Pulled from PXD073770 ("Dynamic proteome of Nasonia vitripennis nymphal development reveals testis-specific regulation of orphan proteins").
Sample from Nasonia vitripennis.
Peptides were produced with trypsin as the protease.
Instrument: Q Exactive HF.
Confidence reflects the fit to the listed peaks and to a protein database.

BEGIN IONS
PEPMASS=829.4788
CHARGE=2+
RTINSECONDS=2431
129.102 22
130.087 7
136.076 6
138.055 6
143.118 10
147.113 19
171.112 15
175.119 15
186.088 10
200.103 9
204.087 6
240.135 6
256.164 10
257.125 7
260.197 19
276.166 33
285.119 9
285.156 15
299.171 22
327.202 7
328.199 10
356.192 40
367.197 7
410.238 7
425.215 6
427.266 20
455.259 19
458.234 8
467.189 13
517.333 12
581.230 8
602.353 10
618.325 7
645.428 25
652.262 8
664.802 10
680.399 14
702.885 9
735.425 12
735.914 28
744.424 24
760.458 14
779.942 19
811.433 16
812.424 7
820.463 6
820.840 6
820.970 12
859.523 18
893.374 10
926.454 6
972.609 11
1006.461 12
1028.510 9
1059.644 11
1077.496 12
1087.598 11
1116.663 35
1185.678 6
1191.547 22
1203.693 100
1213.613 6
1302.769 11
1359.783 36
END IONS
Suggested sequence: VAQGVSGSIVDKGTVLK 99%
Formula: C72H128N20O24
Theoretical neutral mass: 1656.9410 Da
Matched intensity: 68%
Bond coverage: 14 of 16
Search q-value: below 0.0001
From protein: Inosine-5'-monophosphate dehydrogenase (A0A7M7T9R4)
Taxon: Nasonia vitripennis
Neutral mass: 1656.943 Da
Explained peaks:
  129.102 y1-H2O
  130.087 y1-NH3
  143.118 a2
  147.113 y1
  171.112 b2
  186.088 internal-QG
  200.103 internal-AQ
  257.125 internal-AQG
  260.197 y2
  285.156 internal-QGV
  299.171 b3
  328.199 a4
  356.192 b4
  427.266 a5
  455.259 b5
  517.333 y5
  602.353 y12^2+
  645.428 y6
  680.399 y14^2+
  735.425 y15-H2O^2+
  735.914 y15-NH3^2+
  744.424 y15^2+
  760.458 y7
  779.942 y16^2+
  820.970 precursor-NH3^2+
  859.523 y8
  972.609 y9
  1059.644 y10
  1116.663 y11
  1185.678 y12-H2O
  1203.693 y12
  1302.769 y13
  1359.783 y14